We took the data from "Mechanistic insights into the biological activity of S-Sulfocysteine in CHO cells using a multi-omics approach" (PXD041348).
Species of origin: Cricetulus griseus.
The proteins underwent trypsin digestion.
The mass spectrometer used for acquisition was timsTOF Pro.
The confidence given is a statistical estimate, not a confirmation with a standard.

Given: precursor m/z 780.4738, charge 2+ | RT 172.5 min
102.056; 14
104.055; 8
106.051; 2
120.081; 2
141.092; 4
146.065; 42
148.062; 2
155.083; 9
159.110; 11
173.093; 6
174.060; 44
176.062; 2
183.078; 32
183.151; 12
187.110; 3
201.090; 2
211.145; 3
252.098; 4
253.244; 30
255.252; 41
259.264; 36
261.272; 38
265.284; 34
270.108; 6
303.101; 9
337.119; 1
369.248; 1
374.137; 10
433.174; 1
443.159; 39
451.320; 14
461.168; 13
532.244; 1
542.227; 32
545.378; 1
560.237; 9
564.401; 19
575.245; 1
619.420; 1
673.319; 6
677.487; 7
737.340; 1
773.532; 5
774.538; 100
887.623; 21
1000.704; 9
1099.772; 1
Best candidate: (+42.01)-MEASVILPILK(+304.21), 99%
Modified residues: acetylation on the N-terminus and a TMTpro tag on K11; Chemical formula: C66[13C]7H127N13[15N]2O19S; Theoretical neutral mass: 1558.9329 Da; Error: +0.1 ppm; Matched intensity: 58%; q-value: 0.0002; Protein's organism: Cricetulus griseus; Precursor neutral mass: 1558.933 Da
Peak annotations:
- 102.056: Imm-E
- 104.055: Imm-M
- 146.065: a1
- 174.060: b1
- 211.145: int. LP
- 303.101: b2
- 374.137: b3
- 433.174: a4
- 443.159: b4-H2O
- 451.320: y1
- 461.168: b4
- 532.244: a5
- 542.227: b5-H2O
- 560.237: b5
- 564.401: y2
- 673.319: b6
- 677.487: y3
- 774.538: y4
- 887.623: y5
- 1000.704: y6
- 1099.772: y7